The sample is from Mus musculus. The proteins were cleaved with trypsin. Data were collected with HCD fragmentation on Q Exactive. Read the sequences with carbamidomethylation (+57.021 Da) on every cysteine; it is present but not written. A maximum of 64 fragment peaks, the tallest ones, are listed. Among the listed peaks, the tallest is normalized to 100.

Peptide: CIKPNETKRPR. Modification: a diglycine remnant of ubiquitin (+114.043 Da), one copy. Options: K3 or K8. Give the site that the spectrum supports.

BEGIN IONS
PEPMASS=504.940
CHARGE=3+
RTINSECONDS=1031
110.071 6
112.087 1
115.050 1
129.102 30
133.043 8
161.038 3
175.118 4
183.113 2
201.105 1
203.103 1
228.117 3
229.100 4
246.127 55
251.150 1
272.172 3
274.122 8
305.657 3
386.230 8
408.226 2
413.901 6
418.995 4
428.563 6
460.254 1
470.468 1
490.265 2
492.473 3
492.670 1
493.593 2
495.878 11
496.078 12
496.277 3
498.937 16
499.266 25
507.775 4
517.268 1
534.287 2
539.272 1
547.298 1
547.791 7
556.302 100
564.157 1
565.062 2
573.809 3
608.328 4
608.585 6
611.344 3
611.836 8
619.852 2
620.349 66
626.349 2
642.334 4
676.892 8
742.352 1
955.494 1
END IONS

Result: site K8, CIKPNETK[+114.0429]RPR. Placement on K8 fits y5++ at 386.230, y7++ at 507.775 and y8++ at 556.302; placement on K3 does not.

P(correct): 99%
What each peak is: y1 175.12, y2 272.17, y5++ 386.23, y7++ 507.78, y8++ 556.30, y9++ 620.35, y9+++ 413.90, y10++ 676.89, b2 274.12, b4 499.27, b6 742.35, y8-H2O++ 547.30, y8-NH3++ 547.79, y9-H2O++ 611.34, y9-NH3++ 611.84, a1 133.04, a2 246.13, precursor-H2O+++ 498.94, immonium R-NH3 112.09